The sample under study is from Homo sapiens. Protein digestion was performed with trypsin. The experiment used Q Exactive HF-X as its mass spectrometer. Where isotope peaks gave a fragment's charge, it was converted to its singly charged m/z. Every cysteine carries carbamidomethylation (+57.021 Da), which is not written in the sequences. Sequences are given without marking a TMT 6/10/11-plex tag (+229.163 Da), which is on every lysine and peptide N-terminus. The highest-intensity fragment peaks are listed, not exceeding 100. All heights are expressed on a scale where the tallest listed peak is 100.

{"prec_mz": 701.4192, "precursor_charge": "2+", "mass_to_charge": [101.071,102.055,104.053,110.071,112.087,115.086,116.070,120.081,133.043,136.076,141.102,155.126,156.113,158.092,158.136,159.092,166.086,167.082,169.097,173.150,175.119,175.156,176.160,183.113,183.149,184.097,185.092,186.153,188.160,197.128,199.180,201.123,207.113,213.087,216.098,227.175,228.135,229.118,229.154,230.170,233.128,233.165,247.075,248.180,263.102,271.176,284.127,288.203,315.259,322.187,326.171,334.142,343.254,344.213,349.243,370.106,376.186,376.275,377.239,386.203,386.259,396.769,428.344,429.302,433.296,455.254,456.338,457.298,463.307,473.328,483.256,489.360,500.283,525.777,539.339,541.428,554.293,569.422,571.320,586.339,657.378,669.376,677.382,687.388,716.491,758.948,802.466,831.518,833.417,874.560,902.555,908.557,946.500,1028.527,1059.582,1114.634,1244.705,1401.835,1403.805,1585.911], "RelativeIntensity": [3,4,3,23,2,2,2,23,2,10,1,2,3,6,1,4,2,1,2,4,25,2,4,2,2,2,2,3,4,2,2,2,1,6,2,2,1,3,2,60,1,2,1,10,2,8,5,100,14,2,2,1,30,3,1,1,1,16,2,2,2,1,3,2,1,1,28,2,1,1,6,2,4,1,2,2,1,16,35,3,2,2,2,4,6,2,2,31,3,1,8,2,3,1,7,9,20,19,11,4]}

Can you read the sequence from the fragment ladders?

The neutral mass calculated from the precursor m/z 701.4192 and charge 2+ is 1400.824 Da.

The y series goes from the C-terminus, and its starting value is water plus a proton (19.018):
y1 175.119: +156.101 = R
y2 288.203: +113.084 = L/I
y4 500.283: +212.080 = maybe D + P; order not shown
y5 571.320: +71.037 = A
y7 833.417: +262.097 = maybe D + F, or M + M; order not shown
y8 946.500: +113.083 = L/I
y9 1059.582: +113.082 = L/I
How far from the last y ion to MH+? 342.25 = L/I with the terminal +229.16

b fragments, read from the N-terminus, starting with one proton (1.007):
b1 343.254: +342.247 = L/I with the terminal +229.16
b2 456.338: +113.084 = L/I
b3 569.422: +113.084 = L/I
b4 716.491: +147.069 = F
b5 831.518: +115.027 = D
b6 902.555: +71.037 = A
b8 1114.634: +212.079 = maybe D + P; order not shown
MH+ minus water minus the last b ion: 269.19 = maybe L/I + R; order not shown

These steps get as far as LLLFDA<gap 212.079>LR, leaving the gaps open. L = Leu or Ile.

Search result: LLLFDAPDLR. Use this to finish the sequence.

212.079 = PD (calculated 212.080)
The peptide's calculated mass is 1400.823 Da.

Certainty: secure
Annotation: 112.087 (immonium R-NH3), 120.081 (immonium F), 141.102 (internal AP-CO), 158.092 (y1-NH3), 169.097 (internal AP), 175.119 (y1), 185.092 (internal PD-CO), 199.180 (internal LL-CO), 201.123 (internal DL-CO), 213.087 (internal PD), 227.175 (internal LL), 229.118 (internal DL), 230.170 (whole tag), 263.102 (internal FD), 271.176 (y2-NH3), 288.203 (y2), 315.259 (a1), 326.171 (internal PDL), 334.142 (internal FDA), 343.254 (b1), 376.186 (internal LFD), 386.203 (y3-NH3), 428.344 (a2), 456.338 (b2), 483.256 (y4-NH3), 500.283 (y4), 541.428 (a3), 554.293 (y5-NH3), 569.422 (b3), 571.320 (y5), 716.491 (b4), 831.518 (b5), 833.417 (y7), 874.560 (a6), 902.555 (b6), 946.500 (y8), 1059.582 (y9), 1114.634 (b8), 1401.835 (parent)